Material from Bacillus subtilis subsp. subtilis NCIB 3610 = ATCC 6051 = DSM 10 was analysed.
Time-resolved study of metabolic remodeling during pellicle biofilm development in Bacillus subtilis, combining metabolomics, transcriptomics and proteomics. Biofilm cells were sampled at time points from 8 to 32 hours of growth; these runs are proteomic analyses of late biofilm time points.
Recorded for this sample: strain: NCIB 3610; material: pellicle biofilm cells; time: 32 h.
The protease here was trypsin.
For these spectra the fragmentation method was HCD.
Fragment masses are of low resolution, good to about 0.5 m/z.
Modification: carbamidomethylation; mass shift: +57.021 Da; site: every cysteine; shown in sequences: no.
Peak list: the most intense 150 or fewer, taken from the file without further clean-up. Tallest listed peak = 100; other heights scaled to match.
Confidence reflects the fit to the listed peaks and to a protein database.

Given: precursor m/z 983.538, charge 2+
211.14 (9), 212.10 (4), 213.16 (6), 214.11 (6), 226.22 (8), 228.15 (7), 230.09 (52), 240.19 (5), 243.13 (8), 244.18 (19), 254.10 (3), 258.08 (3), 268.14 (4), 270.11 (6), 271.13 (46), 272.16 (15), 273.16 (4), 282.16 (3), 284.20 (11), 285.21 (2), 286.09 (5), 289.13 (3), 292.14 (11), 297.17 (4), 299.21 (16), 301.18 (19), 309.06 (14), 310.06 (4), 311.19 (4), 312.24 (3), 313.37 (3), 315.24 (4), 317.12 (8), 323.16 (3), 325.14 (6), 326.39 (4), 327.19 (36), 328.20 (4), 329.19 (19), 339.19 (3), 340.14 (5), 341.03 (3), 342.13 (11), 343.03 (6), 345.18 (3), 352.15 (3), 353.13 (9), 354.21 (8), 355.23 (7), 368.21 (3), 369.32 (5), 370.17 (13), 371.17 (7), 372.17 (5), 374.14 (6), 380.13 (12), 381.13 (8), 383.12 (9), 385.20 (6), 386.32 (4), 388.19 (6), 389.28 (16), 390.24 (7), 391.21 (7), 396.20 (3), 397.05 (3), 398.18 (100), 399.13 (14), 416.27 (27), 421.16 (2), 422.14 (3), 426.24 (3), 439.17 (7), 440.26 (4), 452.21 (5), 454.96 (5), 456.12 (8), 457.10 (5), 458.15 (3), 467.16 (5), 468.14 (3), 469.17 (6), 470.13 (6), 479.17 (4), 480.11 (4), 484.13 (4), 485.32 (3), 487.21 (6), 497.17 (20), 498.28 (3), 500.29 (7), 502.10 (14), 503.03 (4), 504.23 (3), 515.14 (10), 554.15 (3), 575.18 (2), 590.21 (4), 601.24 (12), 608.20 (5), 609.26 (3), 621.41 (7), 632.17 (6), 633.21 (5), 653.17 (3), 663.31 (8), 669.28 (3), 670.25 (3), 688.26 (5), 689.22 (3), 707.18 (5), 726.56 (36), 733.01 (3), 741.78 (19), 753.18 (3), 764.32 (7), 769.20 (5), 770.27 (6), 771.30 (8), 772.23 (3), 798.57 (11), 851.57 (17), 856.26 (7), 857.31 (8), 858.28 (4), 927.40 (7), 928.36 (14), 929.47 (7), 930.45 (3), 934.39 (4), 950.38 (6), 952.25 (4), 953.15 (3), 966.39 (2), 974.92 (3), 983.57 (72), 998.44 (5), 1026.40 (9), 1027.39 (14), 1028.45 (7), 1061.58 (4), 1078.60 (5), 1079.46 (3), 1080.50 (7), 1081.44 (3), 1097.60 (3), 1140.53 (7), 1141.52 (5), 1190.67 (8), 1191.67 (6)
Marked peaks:
- y2-H2O, 226.22
- b3, 230.09
- y2, 244.18
- a4, 301.18
- b4, 329.19
- a5, 388.19
- b5-H2O, 398.18
- b5-H2O 13C, 399.13
- b5, 416.27
- b6-H2O, 497.17
- b6-H2O 13C, 498.28
- y4, 500.29
- y5, 663.31
- y12^2+, 726.56
- y7, 851.57
- y9-NH3, 1061.58
- y9, 1078.60
- y9 13C, 1079.46
- b11-H2O, 1097.60
First choice: TGAVSVPIYQVSTYKQPK
Probability correct: 99%
Modifications: none
Theoretical neutral mass: 1965.0571 Da
Share of listed intensity explained: 29%
Cleavages seen: 9 of 17
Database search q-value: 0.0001
From protein: Cystathionine gamma-lyase (mccB, O05394)
Species: Bacillus subtilis
Observed mass: 1965.061 Da
Residues whose order the peaks leave open: T1-A3, P7-Y9, Q10-V11, S12-T13, K15-Q16, P17-K18